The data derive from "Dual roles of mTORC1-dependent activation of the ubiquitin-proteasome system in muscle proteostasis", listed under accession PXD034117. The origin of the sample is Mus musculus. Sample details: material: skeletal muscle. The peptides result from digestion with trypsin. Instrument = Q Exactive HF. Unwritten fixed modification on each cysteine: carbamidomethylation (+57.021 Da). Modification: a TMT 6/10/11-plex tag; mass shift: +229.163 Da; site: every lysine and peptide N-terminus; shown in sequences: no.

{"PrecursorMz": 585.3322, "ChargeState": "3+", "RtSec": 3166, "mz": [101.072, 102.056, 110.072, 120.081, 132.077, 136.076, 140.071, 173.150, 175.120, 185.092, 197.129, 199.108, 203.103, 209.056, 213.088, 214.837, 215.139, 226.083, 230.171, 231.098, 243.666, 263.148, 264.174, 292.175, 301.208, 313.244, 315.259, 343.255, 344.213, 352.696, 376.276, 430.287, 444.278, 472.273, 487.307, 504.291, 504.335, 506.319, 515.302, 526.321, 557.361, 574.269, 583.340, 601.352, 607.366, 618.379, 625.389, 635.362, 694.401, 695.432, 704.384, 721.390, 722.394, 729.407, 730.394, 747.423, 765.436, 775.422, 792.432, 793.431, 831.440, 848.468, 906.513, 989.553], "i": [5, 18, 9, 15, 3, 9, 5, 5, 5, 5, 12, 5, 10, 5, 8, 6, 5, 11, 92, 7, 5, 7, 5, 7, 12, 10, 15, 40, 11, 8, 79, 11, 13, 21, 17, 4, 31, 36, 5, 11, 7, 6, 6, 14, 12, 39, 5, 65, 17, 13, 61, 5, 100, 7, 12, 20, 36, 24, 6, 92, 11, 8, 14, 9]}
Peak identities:
376.276	y1
504.335	y2
618.379	y3
747.423	y4
848.468	y5
343.255	b1
506.319	b2
635.362	b3
722.394	b4
793.431	b5
906.513	b6
487.307	y2-NH3
601.352	y3-NH3
729.407	y4-H2O
730.394	y4-NH3
831.440	y5-NH3
472.273	y6-H2O 2+
704.384	b4-H2O
775.422	b5-H2O
989.553	b7-H2O
315.259	a1
607.366	a3
694.401	a4
765.436	a5
197.129	internal LT-H2O
203.103	internal TE-CO
213.088	internal TE-H2O
215.139	internal LT
231.098	internal TE
101.072	imm. Q
102.056	imm. E
136.076	imm. Y
230.171	intact tag
Leading candidate: LYESALTENQK - 0.99
Chemical formula: C72[13C]8H130N16[15N]2O25 | Monoisotopic mass: 1752.9664 Da | Error: +4.8 ppm | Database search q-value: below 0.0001 | Protein: Protein phosphatase 1 regulatory subunit 12B (Ppp1r12b, Q8BG95) | Residues: 879-889 | Organism: Mus musculus | Neutral mass: 1752.975 Da | Order not fixed by the main ion series: none